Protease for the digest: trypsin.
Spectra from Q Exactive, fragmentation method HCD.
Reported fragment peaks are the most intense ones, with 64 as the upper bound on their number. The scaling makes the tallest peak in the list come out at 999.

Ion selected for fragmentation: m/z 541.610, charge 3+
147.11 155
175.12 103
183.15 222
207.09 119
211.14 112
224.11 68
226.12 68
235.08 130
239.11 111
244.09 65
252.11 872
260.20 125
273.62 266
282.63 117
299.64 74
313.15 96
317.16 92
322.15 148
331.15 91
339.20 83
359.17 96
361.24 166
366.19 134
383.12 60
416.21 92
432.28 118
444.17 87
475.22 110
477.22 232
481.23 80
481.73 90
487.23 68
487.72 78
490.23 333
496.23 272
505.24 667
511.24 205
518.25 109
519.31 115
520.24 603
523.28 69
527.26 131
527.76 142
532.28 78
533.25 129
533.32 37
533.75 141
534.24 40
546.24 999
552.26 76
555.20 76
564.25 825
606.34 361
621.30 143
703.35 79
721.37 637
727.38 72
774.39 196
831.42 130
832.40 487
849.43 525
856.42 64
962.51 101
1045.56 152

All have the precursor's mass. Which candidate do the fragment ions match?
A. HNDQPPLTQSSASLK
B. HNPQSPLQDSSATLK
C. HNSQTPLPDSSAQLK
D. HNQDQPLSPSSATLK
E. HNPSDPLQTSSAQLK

Answer B: HNPQSPLQDSSATLK.

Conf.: 99%
Interpreted peaks:
  147.11 y1+
  260.20 y2+
  361.24 y3+
  432.28 y4+
  519.31 y5+
  606.34 y6+
  721.37 y7+
  849.43 y8+
  962.51 y9+
  252.11 b2+
  477.22 b4+
  239.11 b4++
  564.25 b5+
  282.63 b5++
  331.15 b6++
  774.39 b7+
  703.35 y7-H2O+
  831.42 y8-H2O+
  832.40 y8-NH3+
  416.21 y8-H2O++
  235.08 b2-NH3+
  546.24 b5-H2O+
  273.62 b5-H2O++
  322.15 b6-H2O++
  224.11 a2+
  183.15 internal PL-CO
  211.14 internal PL
  226.12 internal PQ
  244.09 internal QD
  313.15 internal PQS
  339.20 internal PLQ
  523.28 internal PQSPL